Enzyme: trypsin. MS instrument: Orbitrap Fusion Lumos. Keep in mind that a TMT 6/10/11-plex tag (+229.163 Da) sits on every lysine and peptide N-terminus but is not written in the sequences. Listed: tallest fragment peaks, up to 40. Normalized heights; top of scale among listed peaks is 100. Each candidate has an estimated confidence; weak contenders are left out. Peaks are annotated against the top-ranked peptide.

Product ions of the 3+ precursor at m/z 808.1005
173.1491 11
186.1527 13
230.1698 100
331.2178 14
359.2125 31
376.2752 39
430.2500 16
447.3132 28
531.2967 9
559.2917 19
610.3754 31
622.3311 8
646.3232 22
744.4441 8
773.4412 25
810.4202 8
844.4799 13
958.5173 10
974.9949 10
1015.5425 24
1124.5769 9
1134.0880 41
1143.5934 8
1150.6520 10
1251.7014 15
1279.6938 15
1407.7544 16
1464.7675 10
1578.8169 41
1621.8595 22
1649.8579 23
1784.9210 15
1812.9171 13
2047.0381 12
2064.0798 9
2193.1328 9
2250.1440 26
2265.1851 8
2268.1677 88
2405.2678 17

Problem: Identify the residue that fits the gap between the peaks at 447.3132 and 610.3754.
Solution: The step is 163.0622; tyrosine (Y) has residue mass 163.0633 and matches it.

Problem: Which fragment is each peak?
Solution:
ion	m/z
y1 +K	376.28
y2 +A	447.31
y3 +Y	610.38
y4 +Y	773.44
y5 +A	844.48
y6 +N	958.52
y7 +G	1015.54
y8 +Q	1143.59
y14	2064.08
b1 +E	359.21
b2 +A	430.25
b3 +E	559.29
b4 +S	646.32
b6 +FK	1150.65
b7 +E	1279.69
b8 +Q	1407.75
b9 +G	1464.77
b10 +N	1578.82
b11 +A	1649.86
b12 +Y	1812.92
a1	331.22
a3	531.30
a7	1251.70
a11	1621.86
a12	1784.92
cleaved tag	230.17

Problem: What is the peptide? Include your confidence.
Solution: EAESFKEQGNAYYAK
Est. probability: 99%

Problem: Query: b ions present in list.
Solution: b1, b2, b3, b4, b6, b7, b8, b9, b10, b11 and b12.

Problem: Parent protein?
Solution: DnaJ homolog subfamily C member 7 (DNAJC7, A0A8C0S205), residues 27 to 41; the same sequence is also encoded elsewhere (other genes: 1).